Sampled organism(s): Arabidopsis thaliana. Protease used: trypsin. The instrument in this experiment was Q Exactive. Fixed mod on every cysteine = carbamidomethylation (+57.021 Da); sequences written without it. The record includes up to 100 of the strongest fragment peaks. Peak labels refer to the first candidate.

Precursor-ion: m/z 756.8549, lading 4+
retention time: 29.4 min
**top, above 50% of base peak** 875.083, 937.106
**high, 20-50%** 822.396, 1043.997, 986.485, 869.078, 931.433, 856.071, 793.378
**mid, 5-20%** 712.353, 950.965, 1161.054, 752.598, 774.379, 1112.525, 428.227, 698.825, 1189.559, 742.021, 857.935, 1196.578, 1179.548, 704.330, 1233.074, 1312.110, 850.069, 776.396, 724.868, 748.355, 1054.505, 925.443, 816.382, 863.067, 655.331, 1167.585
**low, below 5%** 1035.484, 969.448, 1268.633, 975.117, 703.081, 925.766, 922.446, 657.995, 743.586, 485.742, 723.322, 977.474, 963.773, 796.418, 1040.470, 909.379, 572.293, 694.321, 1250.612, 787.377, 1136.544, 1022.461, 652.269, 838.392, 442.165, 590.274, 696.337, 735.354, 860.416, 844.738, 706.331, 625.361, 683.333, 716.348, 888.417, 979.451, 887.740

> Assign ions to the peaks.
625.361	y4
428.227	y6^2
485.742	y7^2
1196.578	y9
655.331	y10^2
712.353	y11^2
776.396	y12^2
857.935	y13^2
572.293	y13^3
922.446	y14^2
950.965	y15^2
986.485	y16^2
657.995	y16^3
1043.997	y17^2
696.337	y17^3
1112.525	y18^2
742.021	y18^3
1161.054	y19^2
774.379	y19^3
1189.559	y20^2
793.378	y20^3
1233.074	y21^2
822.396	y21^3
856.071	y22^3
1312.110	y23^2
875.083	y23^3
937.106	y24^3
703.081	y24^4
975.117	y25^3
1179.548	y9-NH3
590.274	y9-NH3^2
977.474	y16-H2O^2
1035.484	y17-NH3^2
442.165	b4-NH3
752.598	p-NH3^4

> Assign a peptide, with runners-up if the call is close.
1. TNWGTSGPHDAGEYKNLPEDTEFFRR, 99%